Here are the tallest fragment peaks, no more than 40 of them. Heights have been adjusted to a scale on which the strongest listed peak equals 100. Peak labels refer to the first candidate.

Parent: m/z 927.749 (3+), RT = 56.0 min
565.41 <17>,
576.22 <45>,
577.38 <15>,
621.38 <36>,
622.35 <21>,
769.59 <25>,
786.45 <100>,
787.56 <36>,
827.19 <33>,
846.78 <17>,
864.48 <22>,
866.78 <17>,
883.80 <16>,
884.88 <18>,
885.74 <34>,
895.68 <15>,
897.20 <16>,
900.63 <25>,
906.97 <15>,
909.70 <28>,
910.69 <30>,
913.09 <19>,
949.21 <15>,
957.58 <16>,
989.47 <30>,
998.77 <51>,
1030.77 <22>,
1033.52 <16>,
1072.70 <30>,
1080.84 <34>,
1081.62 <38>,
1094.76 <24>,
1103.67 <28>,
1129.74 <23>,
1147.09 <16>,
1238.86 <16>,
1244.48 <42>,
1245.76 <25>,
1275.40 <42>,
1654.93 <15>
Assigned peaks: y_5 at 576.22; y_7 +PI at 786.45; y_8 +N at 900.63; y_9 +G at 957.58; y_10 +N(deam) at 1072.70; y_11 +G at 1129.74; y_12 +D at 1244.48; y_18++ at 949.21; y_19++ +Y at 1030.77; y_20++ +T at 1080.84; b_5 at 621.38; b_11 at 1275.40; b_13++ +YV at 769.59; b_14++ +D at 827.19; b_16++ +GN(deam) at 913.09; b_18++ +GN at 998.77; b_20++ +PI at 1103.67; b_21++ +S at 1147.09; b_18-H2O++ at 989.47; b_20-H2O++ at 1094.76; y_11++ or b_9-H2O++ at 565.41; y_5 isotope at 577.38; y_7 isotope at 787.56
Best match: DKYTITYM(ox)DGAYVDGN(deam)GNPISEANR, very likely, 95%
Modified residues: oxidation on M8 and deamidation on N16 | Matched intensity: 67% | Backbone bonds with an ion: 12 of 24 | Organism: Butyrivibrio fibrisolvens | Neutral mass: 2780.225 Da | Residues the ladder does not order: D1-I5, M8-A11, Y12-V13, P19-I20, E22-R25

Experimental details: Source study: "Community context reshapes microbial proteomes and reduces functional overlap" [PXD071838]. The enzyme used for digestion was trypsin. Fragmentation method: CID. Fragment m/z values are accurate only to about 0.5.